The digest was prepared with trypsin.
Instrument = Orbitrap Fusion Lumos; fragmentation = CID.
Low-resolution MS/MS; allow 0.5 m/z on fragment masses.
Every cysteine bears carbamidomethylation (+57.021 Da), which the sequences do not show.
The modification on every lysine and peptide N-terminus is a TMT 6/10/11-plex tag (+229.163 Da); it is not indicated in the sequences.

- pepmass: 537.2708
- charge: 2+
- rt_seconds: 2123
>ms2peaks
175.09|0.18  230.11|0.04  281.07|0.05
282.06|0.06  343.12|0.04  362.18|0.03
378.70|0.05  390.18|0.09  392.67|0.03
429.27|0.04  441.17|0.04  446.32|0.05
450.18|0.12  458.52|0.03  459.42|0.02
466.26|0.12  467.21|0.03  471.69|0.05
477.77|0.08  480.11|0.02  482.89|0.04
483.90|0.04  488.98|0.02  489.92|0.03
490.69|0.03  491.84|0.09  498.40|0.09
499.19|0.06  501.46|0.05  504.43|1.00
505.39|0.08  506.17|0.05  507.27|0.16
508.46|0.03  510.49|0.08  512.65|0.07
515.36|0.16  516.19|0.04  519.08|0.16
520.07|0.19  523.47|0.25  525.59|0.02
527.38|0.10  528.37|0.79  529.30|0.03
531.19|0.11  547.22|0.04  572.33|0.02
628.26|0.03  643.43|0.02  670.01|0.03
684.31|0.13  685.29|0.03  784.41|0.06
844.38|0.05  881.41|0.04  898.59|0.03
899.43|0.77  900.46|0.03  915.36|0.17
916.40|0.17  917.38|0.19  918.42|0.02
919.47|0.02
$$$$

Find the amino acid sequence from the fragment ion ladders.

The neutral mass is 1072.527 Da for the 2+ precursor at m/z 537.2708.

y series, C-terminal end first, starting from the mass of water plus a proton (19.018):
y1 175.09: +156.07 = R
y? 446.32: +271.23 = perhaps D + R (order unknown)
y? 547.22: +100.90 = T
y? 684.31: +137.09 = H
Taking the last y ion from MH+ leaves 389.22 = C(+57.02) with the terminal +229.16

b ladder, starting at 1.007 for a proton, read from the N-terminus:
b1 390.18: +389.17 = C(+57.02) with the terminal +229.16
b2 527.38: +137.20 = H
b3 628.26: +100.88 = T
b? 784.41: +156.15 = perhaps R, or G + V (order unknown)
b? 899.43: +115.02 = D
Step from the last b ion to MH+ less water: 156.09 = R

Sequence with mass gaps: CHT[156.15]DR.

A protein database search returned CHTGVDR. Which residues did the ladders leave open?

- GV: calculated 156.090, observed 156.15
Peptide mass: 1072.529 Da (calculated).

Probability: 99%
Labelled peaks:
  175.09 y1+
  362.18 a1+
  390.18 b1+
  429.27 y4-NH3+
  446.32 y4+
  450.18 b6++
  527.38 b2+
  528.37 precursor-H2O++
  547.22 y5+
  628.26 b3+
  684.31 y6+
  784.41 b5+
  881.41 b6-H2O+
  899.43 b6+
  900.46 b6+ isotope